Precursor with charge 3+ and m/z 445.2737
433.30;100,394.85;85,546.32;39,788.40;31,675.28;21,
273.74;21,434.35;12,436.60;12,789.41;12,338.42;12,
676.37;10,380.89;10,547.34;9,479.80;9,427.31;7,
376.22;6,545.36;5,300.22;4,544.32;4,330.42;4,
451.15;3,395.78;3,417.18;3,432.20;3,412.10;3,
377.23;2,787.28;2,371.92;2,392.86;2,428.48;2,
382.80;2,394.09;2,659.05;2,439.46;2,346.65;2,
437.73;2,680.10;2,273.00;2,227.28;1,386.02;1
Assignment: [TMT6plex]-WQMLIGK[TMT6plex] (confidence 99%)
Molecular formula: C57[13C]8H106N12[15N]2O13S; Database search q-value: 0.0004
Peak assignments: 376.22 is y1, 433.30 is y2, 546.32 is y3, 273.74 is y3++, 330.42 is y4++, 544.32 is b2, 675.28 is b3, 338.42 is b3++, 788.40 is b4, 394.85 is b4++, 479.80 is b6++, 434.35 is y2 isotope, 547.34 is y3 isotope, 676.37 is b3 isotope, 789.41 is b4 isotope

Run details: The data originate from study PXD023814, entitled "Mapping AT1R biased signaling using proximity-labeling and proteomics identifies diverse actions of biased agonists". Organism: Homo sapiens. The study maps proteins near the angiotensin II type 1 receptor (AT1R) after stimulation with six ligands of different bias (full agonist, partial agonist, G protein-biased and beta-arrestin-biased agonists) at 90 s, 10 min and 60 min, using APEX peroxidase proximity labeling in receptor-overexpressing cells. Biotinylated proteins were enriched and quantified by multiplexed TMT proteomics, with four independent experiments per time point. Conditions of this sample: material: cells (streptavidin-enriched proximity-labeled proteins); genotype: doxycycline-inducible AT1R-APEX overexpression; extract: biotin-streptavidin enrichment; method: TMT multiplexed labeling, Orbitrap. Protease used: trypsin. Precursor fragmentation: CID. Fragment masses are of low resolution, good to about 0.5 m/z.